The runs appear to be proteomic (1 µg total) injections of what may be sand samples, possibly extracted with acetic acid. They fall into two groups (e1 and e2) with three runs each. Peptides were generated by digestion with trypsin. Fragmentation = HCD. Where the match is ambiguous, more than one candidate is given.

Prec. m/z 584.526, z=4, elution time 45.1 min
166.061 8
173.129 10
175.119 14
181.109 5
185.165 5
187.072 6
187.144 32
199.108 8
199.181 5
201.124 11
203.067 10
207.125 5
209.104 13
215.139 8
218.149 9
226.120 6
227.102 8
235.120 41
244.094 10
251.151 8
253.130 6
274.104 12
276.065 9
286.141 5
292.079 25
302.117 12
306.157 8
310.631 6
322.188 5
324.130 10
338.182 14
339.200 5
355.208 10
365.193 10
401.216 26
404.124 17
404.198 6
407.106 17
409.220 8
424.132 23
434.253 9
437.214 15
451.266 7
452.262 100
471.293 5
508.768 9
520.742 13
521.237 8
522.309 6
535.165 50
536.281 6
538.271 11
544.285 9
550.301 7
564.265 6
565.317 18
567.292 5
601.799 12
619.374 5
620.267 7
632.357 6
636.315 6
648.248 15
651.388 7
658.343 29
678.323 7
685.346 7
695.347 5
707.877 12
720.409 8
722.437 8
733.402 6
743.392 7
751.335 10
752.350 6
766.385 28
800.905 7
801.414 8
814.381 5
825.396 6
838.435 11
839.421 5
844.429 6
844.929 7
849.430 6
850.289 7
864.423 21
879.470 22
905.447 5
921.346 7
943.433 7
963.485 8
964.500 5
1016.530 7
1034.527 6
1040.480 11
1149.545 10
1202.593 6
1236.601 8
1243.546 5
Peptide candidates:
1) MC(+57.02)DQISDAVLDAHLAQDPHAK, probability 0.99
Modifications: carbamidomethylation on C2
Elemental formula: C97H155N29O34S2
Theoretical neutral mass: 2334.0733 Da
Matched intensity: 46%
Fragment ions:
- y2+, 218.149
- y3+, 355.208
- y4+, 452.262
- y5+, 567.292
- y6+, 695.347
- y7+, 766.385
- y8+, 879.470
- y9+, 1016.530
- y9++, 508.768
- y10++, 544.285
- y11+, 1202.593
- y11++, 601.799
- y12++, 658.343
- y13++, 707.877
- y14++, 743.392
- y15++, 800.905
- y16++, 844.429
- b2+, 292.079
- b3+, 407.106
- b4+, 535.165
- b5+, 648.248
- b8+, 921.346
- y2-NH3+, 201.124
- y3-NH3+, 338.182
- y4-H2O+, 434.253
- y6-NH3+, 678.323
- SDA internal, 274.104
- DAV internal, 286.141
- PHA internal, 306.157
- AHL internal, 322.188
- DAH internal, 324.130
- C(+57.02)DQ internal, 404.124
- LDAH internal, 437.214
- y16++ isotope, 844.929